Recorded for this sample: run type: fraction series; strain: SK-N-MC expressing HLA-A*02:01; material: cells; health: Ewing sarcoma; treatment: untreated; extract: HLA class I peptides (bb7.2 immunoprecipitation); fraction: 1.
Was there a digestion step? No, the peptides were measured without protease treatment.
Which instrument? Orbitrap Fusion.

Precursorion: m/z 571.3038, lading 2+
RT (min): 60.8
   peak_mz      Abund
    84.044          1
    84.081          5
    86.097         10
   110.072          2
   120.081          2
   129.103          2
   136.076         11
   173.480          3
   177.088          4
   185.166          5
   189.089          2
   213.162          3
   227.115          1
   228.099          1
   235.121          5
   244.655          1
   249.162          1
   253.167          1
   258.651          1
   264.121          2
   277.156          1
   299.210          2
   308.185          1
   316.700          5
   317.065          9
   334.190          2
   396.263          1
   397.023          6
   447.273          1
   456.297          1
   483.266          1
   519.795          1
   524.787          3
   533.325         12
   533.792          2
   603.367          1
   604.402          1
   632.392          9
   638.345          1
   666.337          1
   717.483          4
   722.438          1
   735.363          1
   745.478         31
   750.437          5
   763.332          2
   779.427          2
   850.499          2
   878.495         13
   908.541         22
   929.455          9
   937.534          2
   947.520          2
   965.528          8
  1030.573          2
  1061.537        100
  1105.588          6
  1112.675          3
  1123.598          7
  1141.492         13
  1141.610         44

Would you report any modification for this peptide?
No modifications to list.

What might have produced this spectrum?
VLSRFFQSTG
Confidence in the match: near certain

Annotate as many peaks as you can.
84.044: Q-NH3 immonium, 86.097: L/I immonium, 120.081: F immonium, 177.088: y2, 185.166: a2, 213.162: b2, 264.121: y3, 456.297: b4, 483.266: b8++, 524.787: b9-H2O++, 533.792: b9++, 603.367: b5, 722.438: a6, 750.437: b6, 850.499: a7, 878.495: b7, 929.455: y8, 937.534: a8, 947.520: b8-H2O, 965.528: b8, 1141.610: p

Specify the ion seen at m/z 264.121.
m/z 264.121, ion y3, the last 3 residues (STG), charge 1+.